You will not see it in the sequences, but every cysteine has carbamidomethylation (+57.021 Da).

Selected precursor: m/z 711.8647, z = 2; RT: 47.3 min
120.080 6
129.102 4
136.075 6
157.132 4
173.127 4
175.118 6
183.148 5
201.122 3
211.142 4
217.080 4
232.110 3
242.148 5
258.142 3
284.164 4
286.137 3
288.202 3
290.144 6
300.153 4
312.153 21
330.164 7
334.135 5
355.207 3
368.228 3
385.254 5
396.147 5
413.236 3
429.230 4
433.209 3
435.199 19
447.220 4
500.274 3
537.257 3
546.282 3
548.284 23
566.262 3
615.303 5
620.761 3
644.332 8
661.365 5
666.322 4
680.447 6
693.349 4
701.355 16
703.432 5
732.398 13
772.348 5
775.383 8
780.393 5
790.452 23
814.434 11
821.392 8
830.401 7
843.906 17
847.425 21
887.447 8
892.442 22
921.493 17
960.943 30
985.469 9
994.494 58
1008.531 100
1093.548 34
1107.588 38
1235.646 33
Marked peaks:
120.080  imm. F
129.102  y1-H2O
217.080  b2
258.142  y2-NH3
300.153  internal-DAI
312.153  b3-H2O
330.164  b3
334.135  internal-FDA
413.236  internal-DAIL
429.230  b4
435.199  y3
447.220  internal-FDAI
548.284  y4
644.332  y5-NH3
661.365  y5
732.398  y6
830.401  y7-NH3
847.425  y7
994.494  y8
Sequence: DTIVFDAILCQK
Match confidence: 99%
Lower-ranked matches: none found
PTMs: only the fixed ones; Theoretical neutral mass: 1421.7225 Da; Precursor mass error: -5.3 ppm; Bonds covered: 8 of 11; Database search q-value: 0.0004

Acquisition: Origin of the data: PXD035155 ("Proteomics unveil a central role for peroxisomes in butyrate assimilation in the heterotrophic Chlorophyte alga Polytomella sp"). Source species: Polytomella sp. SAG 198.80. Sample conditions: strain: SAG 198.80; material: cells; medium: HAP medium with acetate (1 gC/L); time: exponential growth phase. Digested with trypsin. The peptides were measured on Q Exactive HF.